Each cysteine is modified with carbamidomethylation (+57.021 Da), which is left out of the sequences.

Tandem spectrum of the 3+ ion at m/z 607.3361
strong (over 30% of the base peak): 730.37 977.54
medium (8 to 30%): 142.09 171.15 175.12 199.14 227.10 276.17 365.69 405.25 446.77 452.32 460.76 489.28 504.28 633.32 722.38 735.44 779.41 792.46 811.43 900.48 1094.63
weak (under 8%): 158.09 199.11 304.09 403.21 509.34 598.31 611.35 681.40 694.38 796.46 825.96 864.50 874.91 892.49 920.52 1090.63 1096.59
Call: [Dimethyl]-GLPK[Dimethyl]GPEGQGLPEVETR [probable, 90%]
Mods: dimethylation on the N-terminus and dimethylation on K4 | Chemical formula: C80H134N22O26 | Calculated monoisotopic mass: 1818.9840 Da | Error: +1.4 ppm | Intensity explained: 73% | Cleavages seen: 12 of 16 | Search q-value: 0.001 | From protein: Coiled-coil domain-containing protein 93 (Ccdc93, Q7TQK5) | Position in protein: 2-18 | Precursor neutral mass: 1818.986 Da | Residues the ladder does not order: G1-L2, P3-K4, P6-E7, V14-E15
Assigned peaks: 730.37 y6, 977.54 b10, 175.12 y1, 504.28 y4, 171.15 a2, 276.17 y2, 633.32 y5, 489.28 b10^2, 365.69 y6^2, 900.48 y8, 460.76 b9^2, 227.10 int PE, 792.46 b8, 735.44 b7, 452.32 b4, 199.14 b2, 811.43 y15^2, 509.34 b5, 199.11 int PE-28, 920.52 b9, 158.09 y1-17, 1090.63 b11

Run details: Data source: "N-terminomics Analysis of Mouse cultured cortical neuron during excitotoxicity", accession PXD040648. Source species: Mus musculus. Conditions of this sample: strain: C57BL/6; material: primary cortical neurons (embryonic, 7 days in vitro); medium: neurobasal medium with B27; extract: N-terminal peptide enrichment (TAILS); fraction: fraction 1. Proteolytic enzyme: trypsin. Instrument: LTQ Orbitrap; fragmentation: HCD.